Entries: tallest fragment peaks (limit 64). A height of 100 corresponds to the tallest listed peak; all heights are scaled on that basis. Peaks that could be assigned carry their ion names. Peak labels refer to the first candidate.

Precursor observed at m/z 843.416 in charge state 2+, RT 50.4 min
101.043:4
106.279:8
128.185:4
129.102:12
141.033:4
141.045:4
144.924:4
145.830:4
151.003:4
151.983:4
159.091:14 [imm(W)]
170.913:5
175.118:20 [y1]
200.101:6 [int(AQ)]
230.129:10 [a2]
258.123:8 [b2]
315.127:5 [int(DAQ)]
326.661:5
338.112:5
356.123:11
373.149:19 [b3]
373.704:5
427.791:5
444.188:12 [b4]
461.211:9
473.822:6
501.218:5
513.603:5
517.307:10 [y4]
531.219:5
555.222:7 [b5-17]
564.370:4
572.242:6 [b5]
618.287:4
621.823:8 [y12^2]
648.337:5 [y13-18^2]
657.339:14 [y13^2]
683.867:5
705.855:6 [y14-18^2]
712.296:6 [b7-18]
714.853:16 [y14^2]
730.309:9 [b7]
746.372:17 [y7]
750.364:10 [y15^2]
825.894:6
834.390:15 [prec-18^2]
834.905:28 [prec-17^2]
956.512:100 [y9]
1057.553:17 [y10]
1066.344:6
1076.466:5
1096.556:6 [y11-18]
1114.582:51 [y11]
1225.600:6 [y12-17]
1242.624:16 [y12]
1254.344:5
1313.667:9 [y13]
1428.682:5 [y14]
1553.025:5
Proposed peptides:
1) WADAQGTPLGGDKVDR (secure)
Modifications: none | Formula: C72H112N22O25 | Explained intensity: 75% | Cleavages seen: 10 of 15 | Stretches of unproven order: P8-L9, G10-D12, K13-D15

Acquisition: The biological source of the sample is Marchantia polymorpha. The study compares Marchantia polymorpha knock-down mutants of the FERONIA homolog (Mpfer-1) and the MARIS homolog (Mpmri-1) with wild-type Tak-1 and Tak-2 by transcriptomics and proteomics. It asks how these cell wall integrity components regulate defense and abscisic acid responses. Recorded for this sample: run type: fraction series; material: thallus with rhizoids; pooled conditions: Tak-1, Tak-2, Mpfer-1, Mpmri-1; extract: strong cation exchange fractionation; fraction: SCX fraction 8. The protease used was trypsin. Precursors were fragmented using HCD; instrument: Q Exactive Plus.